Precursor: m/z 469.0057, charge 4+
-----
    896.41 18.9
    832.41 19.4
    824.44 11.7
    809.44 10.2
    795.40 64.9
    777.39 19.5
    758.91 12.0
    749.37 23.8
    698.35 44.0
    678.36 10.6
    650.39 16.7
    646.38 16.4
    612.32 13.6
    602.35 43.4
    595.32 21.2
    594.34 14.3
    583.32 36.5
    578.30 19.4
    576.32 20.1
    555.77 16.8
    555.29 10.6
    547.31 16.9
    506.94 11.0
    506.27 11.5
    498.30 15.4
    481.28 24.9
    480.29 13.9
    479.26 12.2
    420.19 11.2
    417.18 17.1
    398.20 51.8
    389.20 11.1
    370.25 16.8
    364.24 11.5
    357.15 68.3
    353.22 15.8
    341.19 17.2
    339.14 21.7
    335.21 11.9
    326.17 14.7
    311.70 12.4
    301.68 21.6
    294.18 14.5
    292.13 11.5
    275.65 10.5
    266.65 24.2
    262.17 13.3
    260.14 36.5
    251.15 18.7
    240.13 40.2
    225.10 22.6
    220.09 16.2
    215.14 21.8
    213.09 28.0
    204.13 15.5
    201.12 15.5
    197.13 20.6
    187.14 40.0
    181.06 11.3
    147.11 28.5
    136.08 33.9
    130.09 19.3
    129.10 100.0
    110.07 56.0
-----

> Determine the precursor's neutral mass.
Result 1871.994 Da; calc: (m/z − 1.00728) × 4.

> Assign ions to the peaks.
  147.11 y(1) +K
  204.13 y(2) +G
  341.19 y(3) +H
  555.29 y(5) +VD
  749.37 y(7) +GH
  896.41 y(8) +M(ox)
  555.77 y(10) 2+ +TI
  612.32 y(11) 2+ +I
  758.91 y(14) 2+ +PPV
  506.27 y(14) 3+
  650.39 b(6)
  129.10 y(1)-H2O
  130.09 y(1)-NH3
  832.41 y(8)-CH4SO
  201.12 a(2)
  294.18 int(PPV)
  110.07 imm. H

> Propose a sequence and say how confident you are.
VEKPPVITIM(ox)GHVDHGK [very strong, 99%]

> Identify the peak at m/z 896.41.
The peak at m/z 896.41 comes from y(8), that is, the last 8 residues (MGHVDHGK), charge 1+.

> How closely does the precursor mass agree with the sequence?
+0.5 ppm, based on a calculated m/z of 469.0055.